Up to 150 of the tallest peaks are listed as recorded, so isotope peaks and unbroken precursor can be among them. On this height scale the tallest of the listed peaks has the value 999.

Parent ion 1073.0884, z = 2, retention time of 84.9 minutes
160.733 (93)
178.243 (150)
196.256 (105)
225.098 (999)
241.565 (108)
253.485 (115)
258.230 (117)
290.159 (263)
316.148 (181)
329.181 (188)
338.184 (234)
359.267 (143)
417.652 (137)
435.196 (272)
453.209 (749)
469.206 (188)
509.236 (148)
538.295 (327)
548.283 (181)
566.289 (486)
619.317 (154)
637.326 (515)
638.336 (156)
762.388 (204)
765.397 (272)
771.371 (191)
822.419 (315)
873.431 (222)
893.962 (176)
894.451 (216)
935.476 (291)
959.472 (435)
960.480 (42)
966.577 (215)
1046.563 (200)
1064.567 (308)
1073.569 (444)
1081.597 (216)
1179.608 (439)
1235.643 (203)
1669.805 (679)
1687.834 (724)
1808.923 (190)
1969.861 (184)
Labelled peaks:
- 359.267: y3
- 966.577: y9
- 1081.597: y10
- 225.098: b2
- 338.184: b3
- 453.209: b4
- 566.289: b5
- 637.326: b6
- 765.397: b7
- 1064.567: b10
- 1179.608: b11
- 1687.834: b16
- 893.962: b17^2+
- 435.196: b4-H2O
- 548.283: b5-H2O
- 619.317: b6-H2O
- 1046.563: b10-H2O
- 1669.805: b16-H2O
- 538.295: a5
- 316.148: int(SID)
- 329.181: int(QSI)
Ranked matches:
* HSIDLAQSIVDAHATQVLVK (high)
Modified residues: none; Precursor error: +1.5 ppm; Bond coverage: 10 of 19; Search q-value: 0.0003; Source protein: Sperm-associated antigen 6 (g.19714, A0A1B6F7E2); Residues: 197-216; Measured neutral mass: 2144.162 Da

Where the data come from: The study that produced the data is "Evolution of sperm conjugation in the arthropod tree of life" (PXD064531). Experimental condition: organism: Cuerna striata; material: spermatostyles (pooled from several males); extract: SDS-PAGE gel slice, in-gel tryptic digest; fraction: gel slice 3. Proteins were digested with trypsin. Mass spectrometer: Orbitrap Fusion Lumos.